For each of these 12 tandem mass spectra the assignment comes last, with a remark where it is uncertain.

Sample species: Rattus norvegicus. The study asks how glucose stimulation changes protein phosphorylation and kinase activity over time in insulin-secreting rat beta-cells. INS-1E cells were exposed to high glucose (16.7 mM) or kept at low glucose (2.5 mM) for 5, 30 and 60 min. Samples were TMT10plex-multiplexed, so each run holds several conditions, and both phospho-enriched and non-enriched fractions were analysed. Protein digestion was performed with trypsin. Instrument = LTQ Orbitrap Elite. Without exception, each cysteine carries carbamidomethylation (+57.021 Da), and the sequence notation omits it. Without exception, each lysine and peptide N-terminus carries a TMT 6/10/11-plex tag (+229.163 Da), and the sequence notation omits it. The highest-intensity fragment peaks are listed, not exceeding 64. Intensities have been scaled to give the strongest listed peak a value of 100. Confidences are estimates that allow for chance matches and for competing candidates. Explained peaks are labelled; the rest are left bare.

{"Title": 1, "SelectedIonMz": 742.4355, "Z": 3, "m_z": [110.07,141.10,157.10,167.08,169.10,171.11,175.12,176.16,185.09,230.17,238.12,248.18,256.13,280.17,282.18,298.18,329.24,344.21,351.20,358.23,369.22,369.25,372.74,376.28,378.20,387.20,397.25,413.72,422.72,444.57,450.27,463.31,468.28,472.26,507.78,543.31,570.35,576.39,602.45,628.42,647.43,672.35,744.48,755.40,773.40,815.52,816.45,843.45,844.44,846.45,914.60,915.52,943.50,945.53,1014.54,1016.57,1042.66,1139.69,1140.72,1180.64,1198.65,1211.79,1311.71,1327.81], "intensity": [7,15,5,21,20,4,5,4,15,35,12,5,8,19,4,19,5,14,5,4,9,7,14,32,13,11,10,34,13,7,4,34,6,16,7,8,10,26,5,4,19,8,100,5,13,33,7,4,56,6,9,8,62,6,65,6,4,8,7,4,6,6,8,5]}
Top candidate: no reliable match

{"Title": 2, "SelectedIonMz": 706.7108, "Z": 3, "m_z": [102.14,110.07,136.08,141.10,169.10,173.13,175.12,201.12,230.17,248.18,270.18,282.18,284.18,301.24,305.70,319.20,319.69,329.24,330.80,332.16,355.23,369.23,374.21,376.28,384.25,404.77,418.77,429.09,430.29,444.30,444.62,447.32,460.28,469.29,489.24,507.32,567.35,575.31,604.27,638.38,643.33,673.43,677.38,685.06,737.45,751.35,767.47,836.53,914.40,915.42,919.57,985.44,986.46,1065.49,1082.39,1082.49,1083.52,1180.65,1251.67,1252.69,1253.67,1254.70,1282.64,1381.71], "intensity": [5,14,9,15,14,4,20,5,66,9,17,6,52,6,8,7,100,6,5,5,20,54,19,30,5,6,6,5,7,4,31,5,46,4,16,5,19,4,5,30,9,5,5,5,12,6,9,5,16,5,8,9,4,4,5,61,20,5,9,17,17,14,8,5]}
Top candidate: no reliable match

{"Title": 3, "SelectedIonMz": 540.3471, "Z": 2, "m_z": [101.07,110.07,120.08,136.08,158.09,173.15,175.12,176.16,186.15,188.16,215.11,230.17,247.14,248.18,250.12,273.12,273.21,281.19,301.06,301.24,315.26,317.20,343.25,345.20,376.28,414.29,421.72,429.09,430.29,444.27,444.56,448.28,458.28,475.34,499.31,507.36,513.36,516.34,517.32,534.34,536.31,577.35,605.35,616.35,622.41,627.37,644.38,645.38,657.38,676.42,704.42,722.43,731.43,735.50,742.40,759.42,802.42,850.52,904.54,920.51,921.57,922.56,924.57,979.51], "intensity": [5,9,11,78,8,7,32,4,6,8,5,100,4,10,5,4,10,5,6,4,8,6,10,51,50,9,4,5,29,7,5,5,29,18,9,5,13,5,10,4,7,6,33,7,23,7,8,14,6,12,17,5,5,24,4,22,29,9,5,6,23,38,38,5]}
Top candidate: unidentified

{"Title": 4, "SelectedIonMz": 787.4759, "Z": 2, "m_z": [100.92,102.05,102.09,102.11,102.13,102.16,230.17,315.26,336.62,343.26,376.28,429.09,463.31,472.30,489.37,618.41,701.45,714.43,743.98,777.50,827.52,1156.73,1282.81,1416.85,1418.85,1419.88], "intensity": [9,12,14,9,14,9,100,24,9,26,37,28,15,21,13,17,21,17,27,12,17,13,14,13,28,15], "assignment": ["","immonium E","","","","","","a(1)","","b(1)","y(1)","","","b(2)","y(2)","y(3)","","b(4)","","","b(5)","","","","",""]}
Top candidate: LELELEELK (0.95)
Precursor mass error: -0.5 ppm

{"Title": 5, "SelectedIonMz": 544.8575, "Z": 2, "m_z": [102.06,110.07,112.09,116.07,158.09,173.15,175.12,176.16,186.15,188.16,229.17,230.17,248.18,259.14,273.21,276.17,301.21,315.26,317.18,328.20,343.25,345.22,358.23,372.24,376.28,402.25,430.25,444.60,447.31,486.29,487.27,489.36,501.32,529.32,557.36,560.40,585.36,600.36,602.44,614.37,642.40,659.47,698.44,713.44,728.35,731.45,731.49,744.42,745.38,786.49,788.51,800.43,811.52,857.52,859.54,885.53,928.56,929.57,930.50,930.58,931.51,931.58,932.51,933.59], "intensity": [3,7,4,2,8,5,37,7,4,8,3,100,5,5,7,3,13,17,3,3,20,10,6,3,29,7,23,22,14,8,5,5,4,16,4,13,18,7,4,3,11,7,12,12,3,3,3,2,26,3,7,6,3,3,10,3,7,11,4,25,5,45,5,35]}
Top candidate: unassigned

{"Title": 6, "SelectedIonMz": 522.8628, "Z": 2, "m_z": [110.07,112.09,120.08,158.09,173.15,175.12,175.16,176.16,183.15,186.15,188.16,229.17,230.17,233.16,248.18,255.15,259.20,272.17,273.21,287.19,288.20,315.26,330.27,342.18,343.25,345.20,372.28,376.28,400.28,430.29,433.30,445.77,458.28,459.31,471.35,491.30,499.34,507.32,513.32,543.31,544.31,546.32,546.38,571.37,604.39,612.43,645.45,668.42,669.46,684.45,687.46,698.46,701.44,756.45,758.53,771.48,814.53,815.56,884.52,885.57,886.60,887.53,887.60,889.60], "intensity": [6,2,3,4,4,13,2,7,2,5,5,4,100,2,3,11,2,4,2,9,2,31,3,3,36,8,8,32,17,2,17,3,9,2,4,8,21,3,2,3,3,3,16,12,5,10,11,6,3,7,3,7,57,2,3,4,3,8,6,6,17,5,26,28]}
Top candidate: none found

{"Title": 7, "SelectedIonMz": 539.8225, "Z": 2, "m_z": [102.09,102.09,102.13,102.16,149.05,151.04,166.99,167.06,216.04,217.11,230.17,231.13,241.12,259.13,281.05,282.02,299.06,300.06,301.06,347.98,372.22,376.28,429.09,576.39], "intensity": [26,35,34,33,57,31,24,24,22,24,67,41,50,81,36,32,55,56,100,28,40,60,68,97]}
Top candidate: no peptide assigned

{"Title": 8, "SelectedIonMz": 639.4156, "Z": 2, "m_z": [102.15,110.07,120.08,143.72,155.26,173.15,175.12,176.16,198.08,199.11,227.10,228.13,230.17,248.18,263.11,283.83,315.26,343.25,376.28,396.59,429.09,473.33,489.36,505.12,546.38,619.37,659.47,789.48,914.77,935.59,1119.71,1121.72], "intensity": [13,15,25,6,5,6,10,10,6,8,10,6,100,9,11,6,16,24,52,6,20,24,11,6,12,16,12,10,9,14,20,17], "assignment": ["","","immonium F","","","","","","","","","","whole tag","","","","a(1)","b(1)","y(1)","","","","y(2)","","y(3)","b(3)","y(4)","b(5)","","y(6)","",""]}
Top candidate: IFELGLK (0.65); else anything else (0.35)

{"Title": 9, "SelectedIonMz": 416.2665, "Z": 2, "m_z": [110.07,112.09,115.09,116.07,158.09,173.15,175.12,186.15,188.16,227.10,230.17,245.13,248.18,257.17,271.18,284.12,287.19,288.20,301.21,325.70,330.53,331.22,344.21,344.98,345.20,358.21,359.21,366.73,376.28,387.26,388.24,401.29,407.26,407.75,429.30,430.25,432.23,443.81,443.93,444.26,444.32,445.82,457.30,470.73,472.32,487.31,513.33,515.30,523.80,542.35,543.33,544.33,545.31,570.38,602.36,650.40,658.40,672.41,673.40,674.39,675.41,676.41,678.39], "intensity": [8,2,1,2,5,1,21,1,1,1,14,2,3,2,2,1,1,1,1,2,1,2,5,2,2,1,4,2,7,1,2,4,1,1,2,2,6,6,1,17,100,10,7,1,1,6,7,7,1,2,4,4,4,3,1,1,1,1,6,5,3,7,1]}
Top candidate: unidentified

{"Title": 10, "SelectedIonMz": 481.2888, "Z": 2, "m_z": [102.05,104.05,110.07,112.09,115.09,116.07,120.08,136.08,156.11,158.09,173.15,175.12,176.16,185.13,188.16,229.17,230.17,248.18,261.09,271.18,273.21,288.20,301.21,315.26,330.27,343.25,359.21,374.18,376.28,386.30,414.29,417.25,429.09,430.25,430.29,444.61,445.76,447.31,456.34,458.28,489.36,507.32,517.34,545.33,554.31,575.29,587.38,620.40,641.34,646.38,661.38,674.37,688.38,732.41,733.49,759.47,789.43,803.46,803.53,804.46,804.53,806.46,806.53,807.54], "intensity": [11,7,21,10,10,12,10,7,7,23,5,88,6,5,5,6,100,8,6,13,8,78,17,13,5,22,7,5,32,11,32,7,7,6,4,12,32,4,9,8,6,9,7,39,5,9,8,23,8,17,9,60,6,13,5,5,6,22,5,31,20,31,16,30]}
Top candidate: unidentified

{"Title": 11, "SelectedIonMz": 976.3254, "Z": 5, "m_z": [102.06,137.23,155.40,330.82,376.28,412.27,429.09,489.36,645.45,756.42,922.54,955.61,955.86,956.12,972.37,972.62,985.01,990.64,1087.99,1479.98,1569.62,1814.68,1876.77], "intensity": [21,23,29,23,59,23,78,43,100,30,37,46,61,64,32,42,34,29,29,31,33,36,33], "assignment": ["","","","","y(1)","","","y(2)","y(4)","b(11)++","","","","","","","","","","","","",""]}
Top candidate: ELQLANSHFIEEQQAQQQLIVEQQDEQLELVSGSIGVLK (0.60); else anything else (0.40)

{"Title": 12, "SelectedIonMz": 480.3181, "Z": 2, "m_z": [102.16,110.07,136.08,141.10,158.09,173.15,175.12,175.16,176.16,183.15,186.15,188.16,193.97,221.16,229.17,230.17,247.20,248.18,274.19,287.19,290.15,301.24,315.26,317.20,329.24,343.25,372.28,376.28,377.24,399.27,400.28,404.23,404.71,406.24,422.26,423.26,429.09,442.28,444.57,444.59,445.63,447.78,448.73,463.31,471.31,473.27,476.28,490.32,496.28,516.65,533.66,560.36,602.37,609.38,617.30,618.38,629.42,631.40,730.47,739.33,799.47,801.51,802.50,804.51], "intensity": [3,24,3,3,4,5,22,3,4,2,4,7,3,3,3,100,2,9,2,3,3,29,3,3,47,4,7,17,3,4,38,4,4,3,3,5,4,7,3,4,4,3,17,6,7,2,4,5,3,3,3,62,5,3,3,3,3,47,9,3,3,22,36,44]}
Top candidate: unidentified